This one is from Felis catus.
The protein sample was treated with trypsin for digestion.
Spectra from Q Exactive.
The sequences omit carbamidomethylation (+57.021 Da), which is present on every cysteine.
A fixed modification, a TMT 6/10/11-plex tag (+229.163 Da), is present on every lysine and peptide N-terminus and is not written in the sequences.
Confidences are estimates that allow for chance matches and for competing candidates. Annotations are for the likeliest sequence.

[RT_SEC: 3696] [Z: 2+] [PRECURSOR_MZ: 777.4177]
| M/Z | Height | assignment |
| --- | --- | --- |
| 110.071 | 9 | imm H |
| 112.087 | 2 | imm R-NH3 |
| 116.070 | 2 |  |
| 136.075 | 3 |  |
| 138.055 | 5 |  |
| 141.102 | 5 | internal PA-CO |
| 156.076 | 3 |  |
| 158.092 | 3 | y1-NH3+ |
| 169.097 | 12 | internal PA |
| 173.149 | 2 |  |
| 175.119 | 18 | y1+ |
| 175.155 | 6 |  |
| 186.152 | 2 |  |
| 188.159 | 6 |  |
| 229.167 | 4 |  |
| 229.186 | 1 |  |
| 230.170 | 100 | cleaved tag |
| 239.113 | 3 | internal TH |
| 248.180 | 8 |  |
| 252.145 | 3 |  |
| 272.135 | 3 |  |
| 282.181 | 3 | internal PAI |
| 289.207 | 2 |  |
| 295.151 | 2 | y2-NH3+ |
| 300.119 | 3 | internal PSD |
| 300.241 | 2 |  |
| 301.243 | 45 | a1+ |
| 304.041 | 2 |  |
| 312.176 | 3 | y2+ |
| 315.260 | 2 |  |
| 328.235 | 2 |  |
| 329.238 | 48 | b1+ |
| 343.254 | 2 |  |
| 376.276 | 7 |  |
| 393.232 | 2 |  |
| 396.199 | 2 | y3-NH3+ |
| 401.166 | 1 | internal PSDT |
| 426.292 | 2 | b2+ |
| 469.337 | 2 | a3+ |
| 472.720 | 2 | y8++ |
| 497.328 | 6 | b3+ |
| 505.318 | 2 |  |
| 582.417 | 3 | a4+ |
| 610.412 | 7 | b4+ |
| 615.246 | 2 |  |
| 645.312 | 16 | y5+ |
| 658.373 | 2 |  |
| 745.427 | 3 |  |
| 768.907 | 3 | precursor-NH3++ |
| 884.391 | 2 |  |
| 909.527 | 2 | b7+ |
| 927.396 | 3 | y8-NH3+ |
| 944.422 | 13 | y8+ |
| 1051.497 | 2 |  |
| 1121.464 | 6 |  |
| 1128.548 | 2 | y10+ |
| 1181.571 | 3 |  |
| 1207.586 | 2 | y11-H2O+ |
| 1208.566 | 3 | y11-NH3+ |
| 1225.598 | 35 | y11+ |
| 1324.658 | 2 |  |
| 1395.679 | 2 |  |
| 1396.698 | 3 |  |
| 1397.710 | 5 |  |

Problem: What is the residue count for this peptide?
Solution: Residues: 12.

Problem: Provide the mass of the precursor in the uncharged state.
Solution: 1552.821 Da. Working: subtract the proton mass 1.00728 from the m/z, then multiply by 2.

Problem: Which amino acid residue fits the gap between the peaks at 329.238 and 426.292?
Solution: Between the peaks lies a gap of 97.054, matching proline (P), for which the residue mass is 97.053.

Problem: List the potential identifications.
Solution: VPAIPSDTMTHR
Probability correct: 99%
Other possibilities: -